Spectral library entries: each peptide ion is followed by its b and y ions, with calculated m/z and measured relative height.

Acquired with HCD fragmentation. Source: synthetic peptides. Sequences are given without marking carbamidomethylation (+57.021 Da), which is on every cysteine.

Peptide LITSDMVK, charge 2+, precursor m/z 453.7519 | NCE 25
147.113 10 y1
227.175 180 b2
246.181 20 y2
328.223 10 b3
377.222 20 y3
492.249 10 y4
579.281 60 y5
680.328 999 y6
793.412 100 y7

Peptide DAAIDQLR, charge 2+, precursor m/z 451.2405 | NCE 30
175.119 130 y1
187.071 719 b2
258.108 360 b3
288.203 40 y2
322.690 40 y5²⁺
416.262 290 y3
531.289 999 y4
644.373 759 y5
715.410 719 y6

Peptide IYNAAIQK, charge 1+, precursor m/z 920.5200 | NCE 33
147.113 80 y1
275.171 390 y2
277.155 220 b2
388.255 509 y3
391.198 519 b3
459.293 370 y4
462.235 559 b4
530.330 280 y5
533.272 999 b5
644.373 250 y6
646.356 230 b6
807.436 110 y7